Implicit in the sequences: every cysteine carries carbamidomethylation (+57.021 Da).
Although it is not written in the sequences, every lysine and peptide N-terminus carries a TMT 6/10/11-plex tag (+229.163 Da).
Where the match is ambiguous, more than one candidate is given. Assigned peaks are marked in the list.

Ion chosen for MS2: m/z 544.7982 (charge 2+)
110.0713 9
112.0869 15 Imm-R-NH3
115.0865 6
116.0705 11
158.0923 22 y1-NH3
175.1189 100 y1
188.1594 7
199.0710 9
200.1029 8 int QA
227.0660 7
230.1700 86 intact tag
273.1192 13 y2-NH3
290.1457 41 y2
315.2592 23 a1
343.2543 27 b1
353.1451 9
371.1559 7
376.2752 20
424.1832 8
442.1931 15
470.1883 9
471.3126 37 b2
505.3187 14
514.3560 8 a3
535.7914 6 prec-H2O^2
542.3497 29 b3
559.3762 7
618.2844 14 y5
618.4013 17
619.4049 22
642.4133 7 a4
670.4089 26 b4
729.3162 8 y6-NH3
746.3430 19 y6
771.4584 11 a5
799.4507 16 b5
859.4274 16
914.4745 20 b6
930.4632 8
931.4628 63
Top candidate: IQAQEDR
Reliability: 0.99
Other candidates: none close
Calculated monoisotopic mass: 1087.5825 Da | Backbone bonds with an ion: 6 of 6 | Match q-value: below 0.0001 | Order not shown by the fragments: none

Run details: Source organism: Homo sapiens. Conditions of this sample: strain: HEK293; material: cell lysate; treatment: anti-myc co-immunoprecipitation (PMP22 bait); extract: anti-myc immunoprecipitate; method: TMT 6-plex, MudPIT LC-MS/MS. Digestion was done with trypsin. Fragment ions were generated by HCD.